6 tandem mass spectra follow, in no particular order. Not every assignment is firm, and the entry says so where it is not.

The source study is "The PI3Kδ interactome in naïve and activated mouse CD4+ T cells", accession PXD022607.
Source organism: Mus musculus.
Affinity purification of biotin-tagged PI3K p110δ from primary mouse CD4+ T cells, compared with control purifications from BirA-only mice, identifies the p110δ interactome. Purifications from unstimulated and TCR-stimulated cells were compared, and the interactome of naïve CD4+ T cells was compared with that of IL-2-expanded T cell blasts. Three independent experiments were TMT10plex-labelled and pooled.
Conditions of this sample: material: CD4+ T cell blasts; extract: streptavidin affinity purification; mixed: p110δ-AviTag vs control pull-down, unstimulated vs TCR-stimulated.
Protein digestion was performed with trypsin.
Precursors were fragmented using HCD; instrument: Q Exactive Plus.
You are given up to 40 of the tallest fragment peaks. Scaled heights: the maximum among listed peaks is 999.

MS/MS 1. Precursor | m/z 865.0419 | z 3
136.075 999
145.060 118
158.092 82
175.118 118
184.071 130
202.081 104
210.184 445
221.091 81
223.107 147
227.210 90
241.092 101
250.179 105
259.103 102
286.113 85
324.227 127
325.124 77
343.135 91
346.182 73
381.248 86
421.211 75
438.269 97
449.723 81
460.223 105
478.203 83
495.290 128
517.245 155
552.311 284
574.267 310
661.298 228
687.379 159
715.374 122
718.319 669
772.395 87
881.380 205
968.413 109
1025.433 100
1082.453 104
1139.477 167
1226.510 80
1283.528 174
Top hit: unassigned
Precursor neutral mass: 2592.104 Da

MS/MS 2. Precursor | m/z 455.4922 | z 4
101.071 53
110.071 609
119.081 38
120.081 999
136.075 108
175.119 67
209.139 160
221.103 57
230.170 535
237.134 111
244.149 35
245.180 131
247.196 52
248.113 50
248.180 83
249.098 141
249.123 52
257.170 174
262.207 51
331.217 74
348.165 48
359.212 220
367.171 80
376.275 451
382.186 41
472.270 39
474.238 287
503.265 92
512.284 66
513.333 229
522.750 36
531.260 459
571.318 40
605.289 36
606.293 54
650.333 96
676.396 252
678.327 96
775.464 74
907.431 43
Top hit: no reliable match
Precursor neutral mass: 1817.940 Da

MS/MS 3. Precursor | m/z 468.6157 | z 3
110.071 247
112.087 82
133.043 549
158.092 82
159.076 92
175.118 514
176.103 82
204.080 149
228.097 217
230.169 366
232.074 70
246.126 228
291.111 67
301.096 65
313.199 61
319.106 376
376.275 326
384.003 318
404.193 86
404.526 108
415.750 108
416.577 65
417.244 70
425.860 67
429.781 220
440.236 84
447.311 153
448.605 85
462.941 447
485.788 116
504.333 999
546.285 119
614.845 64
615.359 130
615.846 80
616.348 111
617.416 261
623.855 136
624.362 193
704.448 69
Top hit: [TMT6plex]-RK[TMT6plex]DEIER
Posterior probability: 40%
Could also be: n/a
Precursor neutral mass: 1402.825 Da
Matched peaks:
110.071 247 unknown
112.087 82 Imm-R-NH3
133.043 549 unknown
158.092 82 y(1)-NH3
159.076 92 unknown
175.118 514 y(1)
176.103 82 unknown
204.080 149 unknown
228.097 217 unknown
230.169 366 intact tag
232.074 70 unknown
246.126 228 unknown
291.111 67 unknown
301.096 65 unknown
313.199 61 unknown
319.106 376 unknown
376.275 326 unknown
384.003 318 unknown
404.193 86 unknown
404.526 108 unknown
415.750 108 unknown
416.577 65 unknown
417.244 70 y(3)
425.860 67 unknown
429.781 220 b(3) 2+
440.236 84 unknown
447.311 153 unknown
448.605 85 unknown
462.941 447 prec-NH3 3+
485.788 116 b(4)-NH3 2+
504.333 999 unknown
546.285 119 y(4)
614.845 64 unknown
615.359 130 b(6) 2+
615.846 80 unknown
616.348 111 unknown
617.416 261 unknown
623.855 136 unknown
624.362 193 unknown
704.448 69 unknown

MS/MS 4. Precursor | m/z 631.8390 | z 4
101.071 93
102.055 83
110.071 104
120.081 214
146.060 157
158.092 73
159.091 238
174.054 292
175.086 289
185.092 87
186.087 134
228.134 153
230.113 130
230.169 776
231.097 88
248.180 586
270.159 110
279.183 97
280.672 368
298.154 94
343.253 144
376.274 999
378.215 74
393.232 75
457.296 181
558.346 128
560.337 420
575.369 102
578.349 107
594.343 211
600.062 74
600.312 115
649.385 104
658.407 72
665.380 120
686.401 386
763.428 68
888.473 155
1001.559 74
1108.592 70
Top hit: not identified
Precursor neutral mass: 2523.327 Da

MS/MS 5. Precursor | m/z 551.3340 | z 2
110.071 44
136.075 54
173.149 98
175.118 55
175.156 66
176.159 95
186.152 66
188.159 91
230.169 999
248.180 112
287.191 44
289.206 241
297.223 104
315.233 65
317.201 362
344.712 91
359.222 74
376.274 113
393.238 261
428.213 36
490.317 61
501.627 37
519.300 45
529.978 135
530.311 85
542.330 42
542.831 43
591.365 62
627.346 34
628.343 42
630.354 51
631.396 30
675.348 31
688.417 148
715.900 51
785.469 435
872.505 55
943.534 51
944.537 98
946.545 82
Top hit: [TMT6plex]-SPGGPTK[TMT6plex]
Posterior probability: 55%
Could also be: n/a
Precursor neutral mass: 1100.653 Da
Matched peaks:
110.071 44 unknown
136.075 54 unknown
173.149 98 unknown
175.118 55 unknown
175.156 66 unknown
176.159 95 unknown
186.152 66 unknown
188.159 91 unknown
230.169 999 intact tag
248.180 112 unknown
287.191 44 unknown
289.206 241 a(1)
297.223 104 unknown
315.233 65 unknown
317.201 362 b(1)
344.712 91 y(5) 2+
359.222 74 unknown
376.274 113 y(1)
393.238 261 y(6) 2+
428.213 36 unknown
490.317 61 unknown
501.627 37 unknown
519.300 45 unknown
529.978 135 unknown
530.311 85 unknown
542.330 42 prec-H2O 2+
542.831 43 prec-H2O 2+ 13C
591.365 62 unknown
627.346 34 unknown
628.343 42 unknown
630.354 51 unknown
631.396 30 y(4)
675.348 31 unknown
688.417 148 y(5)
715.900 51 unknown
785.469 435 y(6)
872.505 55 unknown
943.534 51 unknown
944.537 98 unknown
946.545 82 unknown

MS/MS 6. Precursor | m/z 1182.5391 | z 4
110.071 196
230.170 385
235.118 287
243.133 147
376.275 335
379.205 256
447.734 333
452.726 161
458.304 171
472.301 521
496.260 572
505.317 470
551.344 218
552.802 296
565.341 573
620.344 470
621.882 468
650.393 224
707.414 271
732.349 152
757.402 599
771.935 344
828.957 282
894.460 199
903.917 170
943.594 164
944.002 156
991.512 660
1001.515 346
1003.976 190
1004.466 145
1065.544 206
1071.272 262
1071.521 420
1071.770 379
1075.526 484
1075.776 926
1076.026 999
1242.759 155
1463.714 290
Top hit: unknown
Precursor neutral mass: 4726.127 Da